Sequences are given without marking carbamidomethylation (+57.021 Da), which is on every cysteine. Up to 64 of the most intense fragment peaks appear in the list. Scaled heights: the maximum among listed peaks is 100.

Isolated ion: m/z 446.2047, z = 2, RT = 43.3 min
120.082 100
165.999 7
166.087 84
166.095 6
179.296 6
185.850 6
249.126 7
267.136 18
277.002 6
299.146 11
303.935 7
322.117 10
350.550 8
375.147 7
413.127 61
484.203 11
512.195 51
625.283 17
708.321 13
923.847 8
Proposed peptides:
- DCHVLTF (confidence 98%)
Precursor mass error: -0.9 ppm; Neutral mass: 890.395 Da; Cleavage: one end was not made by the enzyme; Order taken from the database: D1-H3
Annotated peaks: 120.082 imm(F), 166.087 y1, 249.126 y2-H2O, 267.136 y2, 413.127 b3, 484.203 a4, 512.195 b4, 625.283 b5, 708.321 b6-H2O

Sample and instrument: Digestion enzyme: trypsin. The instrument in this experiment was Orbitrap Exploris 480; ions were fragmented by HCD.